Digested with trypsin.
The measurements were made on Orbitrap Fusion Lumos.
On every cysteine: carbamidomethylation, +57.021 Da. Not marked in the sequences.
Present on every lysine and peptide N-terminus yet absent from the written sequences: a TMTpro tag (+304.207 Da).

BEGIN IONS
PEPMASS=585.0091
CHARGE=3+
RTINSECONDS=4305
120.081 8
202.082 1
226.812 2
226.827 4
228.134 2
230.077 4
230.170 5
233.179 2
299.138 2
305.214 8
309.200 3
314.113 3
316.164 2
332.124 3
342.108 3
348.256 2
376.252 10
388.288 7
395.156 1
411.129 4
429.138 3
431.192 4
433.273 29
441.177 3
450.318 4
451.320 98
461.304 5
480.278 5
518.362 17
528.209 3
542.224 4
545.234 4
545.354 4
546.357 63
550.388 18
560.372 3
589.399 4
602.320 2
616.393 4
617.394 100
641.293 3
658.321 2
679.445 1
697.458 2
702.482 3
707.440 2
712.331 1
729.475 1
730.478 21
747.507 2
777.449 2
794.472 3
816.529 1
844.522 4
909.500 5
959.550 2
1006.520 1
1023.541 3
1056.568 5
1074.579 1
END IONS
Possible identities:
* AGIALNDN[Ammonia-loss]FVK (strong, 90%)
Modified residues: ammonia loss on N8 | Chemical formula: C68[13C]14H131N15[15N]4O22 | Monoisotopic mass: 1752.0067 Da | Explained intensity: 81% | Bonds covered: 10 of 10
Peak assignments: 120.081 = immonium F; 202.082 = internal-ND-CO; 228.134 = internal-LN; 230.077 = internal-ND; 305.214 = cleaved tag; 348.256 = a1; 376.252 = b1; 433.273 = b2; 451.320 = y1; 518.362 = a3; 546.357 = b3; 550.388 = y2; 589.399 = a4; 617.394 = b4; 679.445 = y3-H2O; 697.458 = y3; 702.482 = a5; 730.478 = b5; 777.449 = y4-NH3; 794.472 = y4; 816.529 = a6; 844.522 = b6; 909.500 = y5; 959.550 = b7; 1006.520 = y6-NH3; 1023.541 = y6; 1056.568 = b8